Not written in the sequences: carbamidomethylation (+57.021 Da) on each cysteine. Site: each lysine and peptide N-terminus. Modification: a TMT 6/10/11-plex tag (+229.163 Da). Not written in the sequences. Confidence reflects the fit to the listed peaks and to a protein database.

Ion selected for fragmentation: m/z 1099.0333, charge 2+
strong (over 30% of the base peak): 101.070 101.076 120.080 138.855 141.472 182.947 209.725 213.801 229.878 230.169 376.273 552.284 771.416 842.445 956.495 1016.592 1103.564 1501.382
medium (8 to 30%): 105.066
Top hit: NENLAANFLLSQNFEDE
Confidence: 0.90
Competing matches: none
Modifications: only the fixed ones; Explained intensity: 47%; Bonds covered: 4 of 16; Source protein: UV excision repair protein RAD23 (RAD23A, A0ABI8ARV7); Location: 337-353; Species: Felis catus; Precursor neutral mass: 2196.052 Da
Peak annotations: 230.169 -> whole tag; 1103.564 -> b8+; 956.495 -> b7+; 771.416 -> b5+; 842.445 -> b6+; 120.080 -> immonium F; 101.070 -> immonium Q

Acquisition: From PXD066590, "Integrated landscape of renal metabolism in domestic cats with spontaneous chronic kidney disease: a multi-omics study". This one is from Felis catus. Recorded for this sample: material: kidney cortex. Peptides were generated by digestion with trypsin. MS used: Orbitrap Fusion Lumos.